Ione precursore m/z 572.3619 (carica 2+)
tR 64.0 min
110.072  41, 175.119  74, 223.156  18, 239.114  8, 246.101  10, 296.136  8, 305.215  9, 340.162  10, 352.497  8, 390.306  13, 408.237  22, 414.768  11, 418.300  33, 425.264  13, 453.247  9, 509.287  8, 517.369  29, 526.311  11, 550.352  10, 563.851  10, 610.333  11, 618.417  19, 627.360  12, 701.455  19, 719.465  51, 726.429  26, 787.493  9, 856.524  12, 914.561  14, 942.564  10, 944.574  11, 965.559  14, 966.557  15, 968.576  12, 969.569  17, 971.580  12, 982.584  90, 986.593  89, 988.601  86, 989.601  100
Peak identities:
mz,ion
175.119,y1
719.465,b4
110.072,H immonium
418.300,b1
517.369,b2
726.429,y6
408.237,y3-NH3
618.417,b3
701.455,b4-H2O
425.264,y3
390.306,a1
627.360,y5
856.524,b5
610.333,y5-NH3
526.311,y4
340.162,int TTH
563.851,parent-NH3(2+)
453.247,int TTHI
305.215,cleaved tag
509.287,y4-NH3
239.114,int TH
Best candidate: [TMTpro]-IVTTHIR
Probability: 99%
Mods: a TMTpro tag on the N-terminus
Monoisotopic mass: 1142.7096 Da
Intensity explained: 45%
Species: Mus musculus
Observed mass: 1142.709 Da
Stretches of unproven order: none

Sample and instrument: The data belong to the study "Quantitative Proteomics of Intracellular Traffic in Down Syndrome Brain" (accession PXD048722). The sample material stems from Mus musculus. Sample details: strain: Ts65Dn x B6C3F1 offspring; material: cerebral cortex synaptic fraction; extract: Triton-insoluble synaptic fraction. Proteins were cut into peptides with trypsin. What were the spectra measured on? Orbitrap Fusion.